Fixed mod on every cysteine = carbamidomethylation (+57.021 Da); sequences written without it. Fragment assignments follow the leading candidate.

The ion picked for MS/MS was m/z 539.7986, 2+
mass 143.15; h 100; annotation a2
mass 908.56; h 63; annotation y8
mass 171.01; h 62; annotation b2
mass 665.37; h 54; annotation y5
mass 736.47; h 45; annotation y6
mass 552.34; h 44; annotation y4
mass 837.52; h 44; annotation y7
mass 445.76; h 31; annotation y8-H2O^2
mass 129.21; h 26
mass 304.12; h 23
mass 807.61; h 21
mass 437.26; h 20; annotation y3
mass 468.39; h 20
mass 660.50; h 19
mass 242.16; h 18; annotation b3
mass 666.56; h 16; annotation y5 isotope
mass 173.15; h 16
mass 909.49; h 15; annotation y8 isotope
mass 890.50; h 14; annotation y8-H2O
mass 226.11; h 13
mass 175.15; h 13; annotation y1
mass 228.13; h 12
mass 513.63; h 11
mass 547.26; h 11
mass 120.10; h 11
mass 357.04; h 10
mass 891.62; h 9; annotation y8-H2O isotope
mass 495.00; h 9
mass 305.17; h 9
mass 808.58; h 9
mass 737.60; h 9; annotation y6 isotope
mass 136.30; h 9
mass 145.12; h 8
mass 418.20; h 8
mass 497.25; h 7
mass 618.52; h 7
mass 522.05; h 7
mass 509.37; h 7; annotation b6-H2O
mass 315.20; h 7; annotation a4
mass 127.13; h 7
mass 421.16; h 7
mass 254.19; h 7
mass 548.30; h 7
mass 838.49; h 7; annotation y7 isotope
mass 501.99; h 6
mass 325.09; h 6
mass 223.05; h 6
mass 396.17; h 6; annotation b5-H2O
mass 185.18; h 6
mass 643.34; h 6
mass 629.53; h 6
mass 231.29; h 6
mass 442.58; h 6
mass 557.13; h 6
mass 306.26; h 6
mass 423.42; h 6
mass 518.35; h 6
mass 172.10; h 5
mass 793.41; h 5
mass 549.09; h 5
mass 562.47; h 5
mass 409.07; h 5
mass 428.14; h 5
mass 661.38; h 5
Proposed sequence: AVATALDYVR (high)
Theoretical neutral mass: 1077.5819 Da; Explained intensity: 59%; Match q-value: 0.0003; Order not shown by the fragments: A1-V2, Y8-V9

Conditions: Origin (species): Methylorubrum extorquens PA1. The sample: strain: PA1; material: bacterial cells. The digest was prepared with trypsin. For these measurements the instrument was Orbitrap Fusion and fragmentation was done by HCD. MS2 resolution: low (0.5 m/z tolerance).